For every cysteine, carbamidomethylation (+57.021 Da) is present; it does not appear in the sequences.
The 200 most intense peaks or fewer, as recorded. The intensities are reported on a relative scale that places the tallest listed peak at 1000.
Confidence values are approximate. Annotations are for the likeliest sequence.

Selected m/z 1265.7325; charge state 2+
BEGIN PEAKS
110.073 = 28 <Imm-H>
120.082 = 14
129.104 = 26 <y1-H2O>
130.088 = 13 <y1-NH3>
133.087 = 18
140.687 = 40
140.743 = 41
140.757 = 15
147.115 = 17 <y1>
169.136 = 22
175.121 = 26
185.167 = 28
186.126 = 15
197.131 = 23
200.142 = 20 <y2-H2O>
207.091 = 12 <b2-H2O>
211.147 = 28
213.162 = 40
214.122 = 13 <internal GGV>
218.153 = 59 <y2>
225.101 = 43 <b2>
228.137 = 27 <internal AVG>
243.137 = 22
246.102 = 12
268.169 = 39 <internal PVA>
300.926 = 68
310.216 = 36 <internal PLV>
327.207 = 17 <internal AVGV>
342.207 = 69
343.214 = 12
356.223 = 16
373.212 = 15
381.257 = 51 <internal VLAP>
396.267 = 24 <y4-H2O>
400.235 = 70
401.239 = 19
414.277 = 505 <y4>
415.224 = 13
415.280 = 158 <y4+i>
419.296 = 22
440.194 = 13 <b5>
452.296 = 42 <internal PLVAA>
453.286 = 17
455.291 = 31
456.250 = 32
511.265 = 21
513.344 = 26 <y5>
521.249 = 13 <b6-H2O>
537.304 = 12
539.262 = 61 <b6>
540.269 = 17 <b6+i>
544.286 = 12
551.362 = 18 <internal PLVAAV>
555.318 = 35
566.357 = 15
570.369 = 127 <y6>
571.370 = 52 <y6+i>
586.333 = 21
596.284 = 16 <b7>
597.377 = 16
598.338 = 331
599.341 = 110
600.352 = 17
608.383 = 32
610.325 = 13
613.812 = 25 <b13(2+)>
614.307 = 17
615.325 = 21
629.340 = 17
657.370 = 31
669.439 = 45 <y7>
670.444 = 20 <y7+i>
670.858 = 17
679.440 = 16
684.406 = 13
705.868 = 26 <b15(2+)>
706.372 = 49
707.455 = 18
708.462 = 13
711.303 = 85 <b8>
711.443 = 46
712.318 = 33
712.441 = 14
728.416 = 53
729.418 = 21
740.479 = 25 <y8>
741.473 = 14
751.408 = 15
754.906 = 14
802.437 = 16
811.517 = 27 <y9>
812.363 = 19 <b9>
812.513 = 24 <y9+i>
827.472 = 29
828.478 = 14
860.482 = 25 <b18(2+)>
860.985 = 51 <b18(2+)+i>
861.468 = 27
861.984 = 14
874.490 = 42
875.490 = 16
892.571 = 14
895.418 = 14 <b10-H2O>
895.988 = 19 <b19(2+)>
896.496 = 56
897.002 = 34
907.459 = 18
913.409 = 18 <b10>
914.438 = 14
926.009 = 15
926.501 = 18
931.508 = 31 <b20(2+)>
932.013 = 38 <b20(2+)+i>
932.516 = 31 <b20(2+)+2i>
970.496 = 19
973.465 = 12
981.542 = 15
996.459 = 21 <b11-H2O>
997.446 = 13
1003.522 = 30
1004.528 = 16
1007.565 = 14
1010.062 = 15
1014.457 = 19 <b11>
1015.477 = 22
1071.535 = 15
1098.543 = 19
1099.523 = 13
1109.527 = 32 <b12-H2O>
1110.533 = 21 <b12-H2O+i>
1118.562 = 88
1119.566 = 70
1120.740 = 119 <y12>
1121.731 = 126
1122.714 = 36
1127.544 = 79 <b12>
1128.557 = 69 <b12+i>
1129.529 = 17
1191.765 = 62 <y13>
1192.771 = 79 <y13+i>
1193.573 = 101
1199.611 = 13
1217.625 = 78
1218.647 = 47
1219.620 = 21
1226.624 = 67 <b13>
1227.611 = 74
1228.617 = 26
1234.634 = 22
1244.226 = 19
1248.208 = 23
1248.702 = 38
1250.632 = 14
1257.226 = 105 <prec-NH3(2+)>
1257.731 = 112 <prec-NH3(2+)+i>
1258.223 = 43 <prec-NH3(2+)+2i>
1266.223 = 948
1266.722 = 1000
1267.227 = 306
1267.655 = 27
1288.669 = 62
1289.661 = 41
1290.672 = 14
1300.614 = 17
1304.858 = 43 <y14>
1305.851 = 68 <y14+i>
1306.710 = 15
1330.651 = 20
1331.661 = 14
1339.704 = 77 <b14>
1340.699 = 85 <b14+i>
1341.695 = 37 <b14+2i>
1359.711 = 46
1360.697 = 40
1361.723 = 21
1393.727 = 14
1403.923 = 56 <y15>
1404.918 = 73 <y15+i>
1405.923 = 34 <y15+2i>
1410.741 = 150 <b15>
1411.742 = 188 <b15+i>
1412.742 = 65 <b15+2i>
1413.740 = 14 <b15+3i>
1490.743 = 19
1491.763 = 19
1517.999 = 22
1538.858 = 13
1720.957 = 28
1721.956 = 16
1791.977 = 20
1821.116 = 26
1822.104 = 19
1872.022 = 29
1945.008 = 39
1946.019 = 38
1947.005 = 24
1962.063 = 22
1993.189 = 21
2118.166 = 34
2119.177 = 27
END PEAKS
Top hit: HSTGGVGDTTTIVLAPLVAAVGVPVAK (confidence 70%); HSTGGVGDTTTLVLAPLVAAVGVPVAK (confidence 30%)
Precursor neutral mass: 2529.450 Da

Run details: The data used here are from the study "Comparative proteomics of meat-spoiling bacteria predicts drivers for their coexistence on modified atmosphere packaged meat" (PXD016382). Sample conditions: material: bacterial cells; medium: meat simulation medium; time: exponential growth phase. Digestion of the proteins employed trypsin. Acquisition: HCD on Q Exactive HF-X.